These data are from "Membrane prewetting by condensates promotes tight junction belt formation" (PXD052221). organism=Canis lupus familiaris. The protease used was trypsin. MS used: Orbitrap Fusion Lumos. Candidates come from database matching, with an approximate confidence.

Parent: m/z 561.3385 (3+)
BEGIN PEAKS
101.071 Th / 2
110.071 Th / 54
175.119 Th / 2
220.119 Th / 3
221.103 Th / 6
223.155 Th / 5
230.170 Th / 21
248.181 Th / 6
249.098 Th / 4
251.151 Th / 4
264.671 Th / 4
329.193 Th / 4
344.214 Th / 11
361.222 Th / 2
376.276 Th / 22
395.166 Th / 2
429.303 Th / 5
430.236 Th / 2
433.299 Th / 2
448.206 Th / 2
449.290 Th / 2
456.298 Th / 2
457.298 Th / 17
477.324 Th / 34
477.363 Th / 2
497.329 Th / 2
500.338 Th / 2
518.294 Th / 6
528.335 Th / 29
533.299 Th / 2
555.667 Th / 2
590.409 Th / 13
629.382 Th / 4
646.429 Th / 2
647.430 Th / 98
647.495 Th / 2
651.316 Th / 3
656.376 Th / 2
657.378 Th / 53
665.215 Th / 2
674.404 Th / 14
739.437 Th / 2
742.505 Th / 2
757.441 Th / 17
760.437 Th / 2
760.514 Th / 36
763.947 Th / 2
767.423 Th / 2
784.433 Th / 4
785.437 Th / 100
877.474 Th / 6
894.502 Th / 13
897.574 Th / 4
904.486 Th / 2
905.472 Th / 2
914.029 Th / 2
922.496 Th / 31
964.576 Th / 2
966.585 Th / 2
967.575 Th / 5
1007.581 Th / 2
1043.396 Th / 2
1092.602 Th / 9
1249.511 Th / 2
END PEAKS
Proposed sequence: (+229.16)-NLAEQHLGLTK(+229.16)
Probability: 0.99
Mods: a TMT 6/10/11-plex tag on the N-terminus and a TMT 6/10/11-plex tag on K11; Theoretical neutral mass: 1680.9928 Da; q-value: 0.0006; Observed mass: 1680.994 Da; Peptide ends: one end was not made by the enzyme
Peaks accounted for:
376.276	y1
477.324	y2
590.409	y3
647.430	y4
760.514	y5
897.574	y6
449.290	y6++
344.214	b1
457.298	b2
528.335	b3
657.378	b4
785.437	b5
922.496	b6
518.294	b7++
1092.602	b8
742.505	y5-H2O
767.423	b5-H2O
904.486	b6-H2O
905.472	b6-NH3
429.303	a2
500.338	a3
629.382	a4
757.441	a5
894.502	a6
555.667	precursor-NH3+++
223.155	int HL-CO
251.151	int HL
395.166	int EQH
101.071	imm(Q)
110.071	imm(H)
230.170	intact tag